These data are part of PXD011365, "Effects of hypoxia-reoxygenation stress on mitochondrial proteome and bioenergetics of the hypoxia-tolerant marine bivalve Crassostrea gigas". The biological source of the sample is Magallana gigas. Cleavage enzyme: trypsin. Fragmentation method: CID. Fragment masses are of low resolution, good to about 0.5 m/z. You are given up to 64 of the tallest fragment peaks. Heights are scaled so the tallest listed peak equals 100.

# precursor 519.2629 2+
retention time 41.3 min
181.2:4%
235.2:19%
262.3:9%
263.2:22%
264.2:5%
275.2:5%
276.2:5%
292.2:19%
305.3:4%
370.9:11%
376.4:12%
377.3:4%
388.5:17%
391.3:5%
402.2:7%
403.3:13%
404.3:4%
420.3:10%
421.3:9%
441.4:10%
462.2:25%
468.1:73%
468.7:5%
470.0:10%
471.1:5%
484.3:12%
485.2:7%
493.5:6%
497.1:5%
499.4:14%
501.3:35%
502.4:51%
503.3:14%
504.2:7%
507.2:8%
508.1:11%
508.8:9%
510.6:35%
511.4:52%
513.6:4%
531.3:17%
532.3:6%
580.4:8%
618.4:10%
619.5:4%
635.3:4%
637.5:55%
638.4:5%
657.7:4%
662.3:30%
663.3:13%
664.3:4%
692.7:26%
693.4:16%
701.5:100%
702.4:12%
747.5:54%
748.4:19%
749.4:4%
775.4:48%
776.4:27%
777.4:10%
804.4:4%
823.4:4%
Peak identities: [(403.3, "y3 +NNR"), (531.3, "y4 +Q"), (662.3, "y5 +M"), (775.4, "y6 +L"), (388.5, "y6^2"), (470.0, "y7^2 +Y"), (263.2, "b2 +VY"), (376.4, "b3 +L"), (507.2, "b4 +M"), (635.3, "b5 +Q"), (749.4, "b6 +N"), (235.2, "a2"), (510.6, "parent-H2O^2"), (377.3, "b3 isotope"), (404.3, "y3 isotope"), (532.3, "y4 isotope"), (663.3, "y5 isotope"), (776.4, "y6 isotope")]
What it could be:
1. VYLMQNNR	confident, 99%
Mods: none | Formula: C44H72N14O13S | Share of listed intensity explained: 27% | Cleavages seen: 6 of 7 | Observed mass: 1036.511 Da | Order not shown by the fragments: N7-R8